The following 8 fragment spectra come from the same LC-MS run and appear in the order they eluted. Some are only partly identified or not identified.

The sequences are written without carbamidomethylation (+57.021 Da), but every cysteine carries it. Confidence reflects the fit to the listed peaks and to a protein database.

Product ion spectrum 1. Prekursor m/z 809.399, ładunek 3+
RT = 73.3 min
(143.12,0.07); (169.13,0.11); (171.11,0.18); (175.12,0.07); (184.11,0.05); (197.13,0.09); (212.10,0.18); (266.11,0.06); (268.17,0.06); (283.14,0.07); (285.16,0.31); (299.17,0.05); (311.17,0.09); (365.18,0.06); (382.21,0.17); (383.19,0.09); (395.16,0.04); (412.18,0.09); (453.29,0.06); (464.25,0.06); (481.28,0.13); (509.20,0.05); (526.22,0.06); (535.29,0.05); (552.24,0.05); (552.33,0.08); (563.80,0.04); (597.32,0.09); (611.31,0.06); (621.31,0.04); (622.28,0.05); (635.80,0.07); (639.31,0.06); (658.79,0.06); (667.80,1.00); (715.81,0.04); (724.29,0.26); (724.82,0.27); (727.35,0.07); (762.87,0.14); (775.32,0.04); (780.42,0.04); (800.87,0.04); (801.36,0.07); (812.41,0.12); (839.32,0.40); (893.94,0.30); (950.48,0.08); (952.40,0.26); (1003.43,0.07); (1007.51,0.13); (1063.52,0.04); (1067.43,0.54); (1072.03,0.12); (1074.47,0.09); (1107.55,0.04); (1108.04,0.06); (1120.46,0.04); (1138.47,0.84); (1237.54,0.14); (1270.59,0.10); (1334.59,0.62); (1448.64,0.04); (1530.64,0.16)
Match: NPAENIYVAPDDTISIDHERR with an M+1 precursor
Probability correct: 99%
Matched peaks: 175.12 -> y1 +R | 597.32 -> y4 +HER | 299.17 -> y4(2+) | 563.80 -> y9(2+) | 621.31 -> y10(2+) +D | 727.35 -> y12(2+) +PD | 762.87 -> y13(2+) +A | 812.41 -> y14(2+) +V | 893.94 -> y15(2+) +Y | 950.48 -> y16(2+) +I | 1007.51 -> y17(2+) +N | 1072.03 -> y18(2+) +E | 212.10 -> b2 +NP | 283.14 -> b3 +A | 412.18 -> b4 +E | 526.22 -> b5 +N | 639.31 -> b6 +I | 1063.52 -> y18-17(2+) | 266.11 -> b3-17 | 395.16 -> b4-17 | 509.20 -> b5-17 | 622.28 -> b6-17 | 184.11 -> a2 | 268.17 -> internal VAP | 383.19 -> internal VAPD

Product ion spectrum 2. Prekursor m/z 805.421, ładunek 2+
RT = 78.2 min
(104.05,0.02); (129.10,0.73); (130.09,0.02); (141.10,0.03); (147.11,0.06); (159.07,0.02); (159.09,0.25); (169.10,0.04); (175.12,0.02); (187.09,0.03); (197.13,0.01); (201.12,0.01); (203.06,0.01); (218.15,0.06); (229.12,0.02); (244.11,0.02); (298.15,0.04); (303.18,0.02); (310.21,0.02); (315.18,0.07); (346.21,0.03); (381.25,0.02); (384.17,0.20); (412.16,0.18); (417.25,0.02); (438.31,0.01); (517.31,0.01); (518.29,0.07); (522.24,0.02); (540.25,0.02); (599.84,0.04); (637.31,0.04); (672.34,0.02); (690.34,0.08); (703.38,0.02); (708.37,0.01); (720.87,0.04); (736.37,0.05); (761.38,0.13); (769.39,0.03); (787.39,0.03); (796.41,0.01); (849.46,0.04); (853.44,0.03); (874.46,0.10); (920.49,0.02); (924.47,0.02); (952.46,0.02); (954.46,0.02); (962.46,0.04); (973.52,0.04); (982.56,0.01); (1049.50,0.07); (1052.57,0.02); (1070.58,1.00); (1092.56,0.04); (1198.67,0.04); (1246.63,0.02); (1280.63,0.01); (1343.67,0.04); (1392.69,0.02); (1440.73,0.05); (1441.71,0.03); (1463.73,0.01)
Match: AN(-17.03)GWKPVIAGDTAGAAK
Probability correct: 70%
Alternative assignments: something else [30%]
Matched peaks: 147.11 -> y1 +K | 218.15 -> y2 +A | 346.21 -> y4 +GA | 417.25 -> y5 +A | 518.29 -> y6 +T | 690.34 -> y8 +GD | 761.38 -> y9 +A | 874.46 -> y10 +I | 973.52 -> y11 +V | 1070.58 -> y12 +P | 1198.67 -> y13 +K | 599.84 -> y13(2+) | 412.16 -> b4 | 540.25 -> b5 +K | 637.31 -> b6 +P | 736.37 -> b7 +V | 849.46 -> b8 +I | 920.49 -> b9 +A | 1092.56 -> b11 +GD | 1392.69 -> b15 | 1463.73 -> b16 +A | 129.10 -> y1-18 | 130.09 -> y1-17 | 201.12 -> y2-17 | 672.34 -> y8-18 | 1052.57 -> y12-18 | 522.24 -> b5-18 | 1246.63 -> b13-18 | 384.17 -> a4 | 796.41 -> p-18(2+) | 197.13 -> internal PV | 244.11 -> internal GW | 315.18 -> internal WK | 381.25 -> internal PVIA | 438.31 -> internal KPVI | 159.09 -> imm(W)

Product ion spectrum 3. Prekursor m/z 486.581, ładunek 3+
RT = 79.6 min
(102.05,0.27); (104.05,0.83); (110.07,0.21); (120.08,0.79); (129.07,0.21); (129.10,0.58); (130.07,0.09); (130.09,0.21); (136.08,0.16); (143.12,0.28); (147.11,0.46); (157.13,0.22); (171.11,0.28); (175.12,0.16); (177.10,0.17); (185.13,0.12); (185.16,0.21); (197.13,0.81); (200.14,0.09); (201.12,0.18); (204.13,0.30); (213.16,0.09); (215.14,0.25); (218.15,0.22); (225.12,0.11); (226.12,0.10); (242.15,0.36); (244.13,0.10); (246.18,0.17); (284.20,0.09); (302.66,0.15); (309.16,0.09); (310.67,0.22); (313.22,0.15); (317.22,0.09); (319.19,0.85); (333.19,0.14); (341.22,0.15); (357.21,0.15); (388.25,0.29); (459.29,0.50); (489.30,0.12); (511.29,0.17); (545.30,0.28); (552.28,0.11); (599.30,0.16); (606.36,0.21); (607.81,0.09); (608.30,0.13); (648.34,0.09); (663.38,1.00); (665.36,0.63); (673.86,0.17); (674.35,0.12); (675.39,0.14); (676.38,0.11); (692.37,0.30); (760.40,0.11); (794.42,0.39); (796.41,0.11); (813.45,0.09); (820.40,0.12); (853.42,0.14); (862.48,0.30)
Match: EIECLHWTALGK with an M+1 precursor
Probability correct: 99%
Matched peaks: 147.11 -> y1 +K | 204.13 -> y2 +G | 317.22 -> y3 +L | 388.25 -> y4 +A | 489.30 -> y5 +T | 675.39 -> y6 +W | 607.81 -> y10(2+) | 129.10 -> y1-18 | 130.09 -> y1-17 | 794.42 -> y7-18 | 599.30 -> y10-17(2+) | 225.12 -> b2-18 | 102.05 -> a1 | 215.14 -> a2 | 110.07 -> imm(H)

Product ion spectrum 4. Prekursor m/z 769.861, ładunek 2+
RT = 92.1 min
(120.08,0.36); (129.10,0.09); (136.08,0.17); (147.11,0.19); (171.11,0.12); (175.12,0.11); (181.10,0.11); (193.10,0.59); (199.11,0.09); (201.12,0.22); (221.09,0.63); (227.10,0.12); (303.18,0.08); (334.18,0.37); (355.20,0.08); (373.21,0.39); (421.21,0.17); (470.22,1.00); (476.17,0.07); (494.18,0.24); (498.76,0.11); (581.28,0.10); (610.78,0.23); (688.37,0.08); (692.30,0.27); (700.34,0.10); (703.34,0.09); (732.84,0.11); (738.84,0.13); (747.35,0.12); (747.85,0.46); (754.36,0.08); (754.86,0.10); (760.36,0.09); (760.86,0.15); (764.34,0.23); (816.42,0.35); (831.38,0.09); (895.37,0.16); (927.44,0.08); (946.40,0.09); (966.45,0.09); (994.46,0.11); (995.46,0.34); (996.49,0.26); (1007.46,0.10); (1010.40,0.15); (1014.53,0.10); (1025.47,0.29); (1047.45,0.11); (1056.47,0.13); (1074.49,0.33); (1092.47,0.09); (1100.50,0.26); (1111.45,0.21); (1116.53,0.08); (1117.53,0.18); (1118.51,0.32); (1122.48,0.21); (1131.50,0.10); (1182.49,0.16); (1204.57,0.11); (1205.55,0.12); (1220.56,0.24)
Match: GLFPEGNEIYDGAR with an M+1 precursor
Probability correct: 55%
Alternative assignments: something else [45%]
Matched peaks: 175.12 -> y1 +R | 303.18 -> y3 +GA | 994.46 -> y9 | 1220.56 -> y11 +PE | 610.78 -> y11(2+) | 171.11 -> b2 +GL | 760.36 -> p-18(2+) | 760.86 -> p-17(2+) | 120.08 -> imm(F) | 136.08 -> imm(Y) | 995.46 -> y9 M+1

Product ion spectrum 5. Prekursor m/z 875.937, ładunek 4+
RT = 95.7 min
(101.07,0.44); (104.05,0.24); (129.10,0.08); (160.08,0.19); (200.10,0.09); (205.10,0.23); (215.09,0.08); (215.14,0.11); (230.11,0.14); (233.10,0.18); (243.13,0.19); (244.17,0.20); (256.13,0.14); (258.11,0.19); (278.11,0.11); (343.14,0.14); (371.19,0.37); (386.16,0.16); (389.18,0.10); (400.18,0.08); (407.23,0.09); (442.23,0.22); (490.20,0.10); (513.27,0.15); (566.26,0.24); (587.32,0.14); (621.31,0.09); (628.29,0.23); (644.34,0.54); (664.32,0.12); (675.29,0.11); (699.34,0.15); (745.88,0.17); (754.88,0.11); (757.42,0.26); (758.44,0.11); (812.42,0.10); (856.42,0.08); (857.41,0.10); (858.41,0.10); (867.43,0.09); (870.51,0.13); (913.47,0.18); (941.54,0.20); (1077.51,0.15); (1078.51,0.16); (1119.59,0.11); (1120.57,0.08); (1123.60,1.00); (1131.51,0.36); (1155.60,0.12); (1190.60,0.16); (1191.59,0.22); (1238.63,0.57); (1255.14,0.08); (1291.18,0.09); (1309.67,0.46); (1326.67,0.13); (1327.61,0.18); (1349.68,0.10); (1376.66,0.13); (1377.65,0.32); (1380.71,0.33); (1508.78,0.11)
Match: MTQEEDIAAEAAAETNRPTHSGFVALIGPTNAGK with an M+3 precursor
Probability correct: 90%
Matched peaks: 587.32 -> y6 | 644.34 -> y7 +G | 757.42 -> y8 +I | 870.51 -> y9 +L | 941.54 -> y10 +A | 1119.59 -> y22(2+) | 1255.14 -> y25(2+) +EAA | 233.10 -> b2 +MT | 490.20 -> b4 +QE | 129.10 -> y1-18 | 215.09 -> b2-18 | 343.14 -> b3-18 | 205.10 -> a2 | 256.13 -> internal GPT | 371.19 -> internal DIAA | 101.07 -> imm(Q) | 104.05 -> imm(M)

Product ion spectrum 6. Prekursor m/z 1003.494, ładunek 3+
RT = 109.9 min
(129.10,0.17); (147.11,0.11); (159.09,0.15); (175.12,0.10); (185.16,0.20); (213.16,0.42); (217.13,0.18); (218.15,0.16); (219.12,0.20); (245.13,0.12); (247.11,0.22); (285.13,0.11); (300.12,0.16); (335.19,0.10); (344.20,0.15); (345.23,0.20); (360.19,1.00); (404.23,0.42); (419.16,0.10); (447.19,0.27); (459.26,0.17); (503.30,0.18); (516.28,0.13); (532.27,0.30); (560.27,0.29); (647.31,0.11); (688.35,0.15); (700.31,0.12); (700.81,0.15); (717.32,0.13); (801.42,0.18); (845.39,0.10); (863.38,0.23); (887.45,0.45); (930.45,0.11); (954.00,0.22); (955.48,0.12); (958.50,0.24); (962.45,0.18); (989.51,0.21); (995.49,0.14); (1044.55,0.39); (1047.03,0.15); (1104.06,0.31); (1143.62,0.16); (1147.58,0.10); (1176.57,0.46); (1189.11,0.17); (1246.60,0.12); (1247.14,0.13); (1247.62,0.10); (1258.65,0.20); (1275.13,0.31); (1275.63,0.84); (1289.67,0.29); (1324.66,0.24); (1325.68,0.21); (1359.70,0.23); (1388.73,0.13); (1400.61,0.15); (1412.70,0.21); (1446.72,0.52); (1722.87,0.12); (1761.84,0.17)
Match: VLM(+15.99)VGDGINDAPALAAAHVSMAPATASDIGR with an M+1 precursor
Probability correct: 90%
Matched peaks: 175.12 -> y1 +R | 345.23 -> y3 +IG | 887.45 -> y9 | 958.50 -> y10 +A | 1176.57 -> y12 +SM | 1275.63 -> y13 +V | 1412.70 -> y14 +H | 954.00 -> y20(2+) | 989.51 -> y21(2+) +A | 1047.03 -> y22(2+) +D | 1104.06 -> y23(2+) +N | 1189.11 -> y25(2+) +GI | 1246.60 -> y26(2+) +D | 1275.13 -> y27(2+) +G | 1324.66 -> y28(2+) +V | 213.16 -> b2 +VL | 360.19 -> b3 +M(+15.99) | 459.26 -> b4 +V | 516.28 -> b5 +G | 688.35 -> b7 +DG | 801.42 -> b8 +I | 185.16 -> a2 | 219.12 -> internal M(+15.99)V-28 | 247.11 -> internal M(+15.99)V | 419.16 -> internal M(+15.99)VGD

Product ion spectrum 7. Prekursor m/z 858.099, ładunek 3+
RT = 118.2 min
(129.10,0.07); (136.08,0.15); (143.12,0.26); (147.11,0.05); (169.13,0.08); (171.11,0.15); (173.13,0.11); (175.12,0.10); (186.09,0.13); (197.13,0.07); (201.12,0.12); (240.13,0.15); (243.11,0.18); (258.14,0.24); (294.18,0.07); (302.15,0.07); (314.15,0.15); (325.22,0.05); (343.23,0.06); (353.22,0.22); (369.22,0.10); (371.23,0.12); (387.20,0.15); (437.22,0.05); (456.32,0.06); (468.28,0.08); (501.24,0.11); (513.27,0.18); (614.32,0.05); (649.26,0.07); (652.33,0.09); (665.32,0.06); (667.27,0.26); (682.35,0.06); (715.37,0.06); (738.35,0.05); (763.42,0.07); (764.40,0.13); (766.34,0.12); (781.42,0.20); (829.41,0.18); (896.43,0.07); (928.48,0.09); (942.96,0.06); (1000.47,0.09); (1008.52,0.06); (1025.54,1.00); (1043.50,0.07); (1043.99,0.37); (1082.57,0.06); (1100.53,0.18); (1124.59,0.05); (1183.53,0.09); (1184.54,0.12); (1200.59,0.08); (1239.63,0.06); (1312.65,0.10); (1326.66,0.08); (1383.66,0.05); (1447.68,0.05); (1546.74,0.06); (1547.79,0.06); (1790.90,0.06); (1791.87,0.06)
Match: NAGAPSIAVPFGYSDVPVNTLNPDR with an M+1 precursor
Probability correct: 99%
Matched peaks: 175.12 -> y1 +R | 387.20 -> y3 +PD | 501.24 -> y4 +N | 614.32 -> y5 +L | 715.37 -> y6 +T | 829.41 -> y7 +N | 928.48 -> y8 +V | 513.27 -> y9(2+) +P | 1124.59 -> y10 +V | 1239.63 -> y11 +D | 1326.66 -> y12 +S | 186.09 -> b2 +NA | 243.11 -> b3 +G | 314.15 -> b4 +A | 682.35 -> b8 | 781.42 -> b9 +V | 1025.54 -> b11 +PF | 1082.57 -> b12 +G | 1447.68 -> b15 +YSD | 1546.74 -> b16 +V | 665.32 -> b8-17 | 763.42 -> b9-18 | 764.40 -> b9-17 | 1008.52 -> b11-17 | 143.12 -> internal AV-28 | 169.13 -> internal VP-28 | 171.11 -> internal AV | 173.13 -> internal SI-28 | 197.13 -> internal VP | 201.12 -> internal SI | 302.15 -> internal PFG | 371.23 -> internal SIAV | 468.28 -> internal PSIAV | 667.27 -> internal PFGYSD | 136.08 -> imm(Y)

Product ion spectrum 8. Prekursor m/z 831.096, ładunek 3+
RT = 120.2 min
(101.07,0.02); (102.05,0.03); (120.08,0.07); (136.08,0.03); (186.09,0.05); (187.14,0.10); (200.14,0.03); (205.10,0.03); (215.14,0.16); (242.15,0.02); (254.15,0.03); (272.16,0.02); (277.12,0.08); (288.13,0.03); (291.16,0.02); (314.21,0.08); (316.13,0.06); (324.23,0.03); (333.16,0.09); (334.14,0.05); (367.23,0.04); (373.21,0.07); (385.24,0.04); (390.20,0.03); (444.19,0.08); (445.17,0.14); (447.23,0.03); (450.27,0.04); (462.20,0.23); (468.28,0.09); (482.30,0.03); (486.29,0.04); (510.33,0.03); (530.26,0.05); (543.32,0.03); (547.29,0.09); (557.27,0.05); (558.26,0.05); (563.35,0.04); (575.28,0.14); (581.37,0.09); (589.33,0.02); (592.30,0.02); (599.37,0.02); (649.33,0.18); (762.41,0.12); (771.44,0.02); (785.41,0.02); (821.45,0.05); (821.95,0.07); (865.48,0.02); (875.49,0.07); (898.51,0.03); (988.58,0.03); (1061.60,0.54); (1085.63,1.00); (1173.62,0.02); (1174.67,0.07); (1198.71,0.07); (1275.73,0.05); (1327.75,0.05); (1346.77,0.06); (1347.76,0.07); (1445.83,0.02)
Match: no reliable match

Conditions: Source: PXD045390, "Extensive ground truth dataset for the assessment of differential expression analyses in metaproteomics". The proteins underwent trypsin digestion. Precursors were fragmented using HCD; instrument: Orbitrap Exploris 480.